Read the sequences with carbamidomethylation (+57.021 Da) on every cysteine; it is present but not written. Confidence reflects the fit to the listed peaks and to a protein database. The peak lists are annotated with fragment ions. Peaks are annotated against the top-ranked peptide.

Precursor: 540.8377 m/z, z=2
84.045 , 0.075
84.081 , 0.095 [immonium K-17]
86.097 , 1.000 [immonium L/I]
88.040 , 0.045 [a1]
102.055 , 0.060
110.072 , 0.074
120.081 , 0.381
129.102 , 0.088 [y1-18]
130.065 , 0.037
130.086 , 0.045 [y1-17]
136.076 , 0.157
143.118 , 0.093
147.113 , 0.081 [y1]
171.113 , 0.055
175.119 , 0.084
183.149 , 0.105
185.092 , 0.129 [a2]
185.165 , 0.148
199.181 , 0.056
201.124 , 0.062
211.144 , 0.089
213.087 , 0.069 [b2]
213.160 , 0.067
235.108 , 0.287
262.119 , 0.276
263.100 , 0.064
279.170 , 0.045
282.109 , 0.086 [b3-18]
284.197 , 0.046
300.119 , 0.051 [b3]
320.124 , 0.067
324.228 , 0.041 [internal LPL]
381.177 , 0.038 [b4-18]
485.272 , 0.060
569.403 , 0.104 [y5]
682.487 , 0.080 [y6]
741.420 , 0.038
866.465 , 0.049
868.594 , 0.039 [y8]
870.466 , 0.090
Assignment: DPSVLPLLVK
Confidence in the match: 99%
Modifications: none
Molecular formula: C51H89N11O14
Monoisotopic mass: 1079.6590 Da
Intensity explained: 44%
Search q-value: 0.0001
From protein: Type II inositol-1,4,5-trisphosphate 5-phosphatase (GL50803_0014787, A8BNM2)
Residues whose order the peaks leave open: D1-P2, P6-V9

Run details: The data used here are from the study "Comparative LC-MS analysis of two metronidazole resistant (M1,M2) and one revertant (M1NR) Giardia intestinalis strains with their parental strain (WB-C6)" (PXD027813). The sample analysed here came from Giardia lamblia ATCC 50803. Conditions of this sample: material: trophozoite cells; medium: TYI-S-33; strain: WB-C6; genotype: parental, metronidazole sensitive. The protease used was trypsin. Acquisition: HCD on Q Exactive Plus.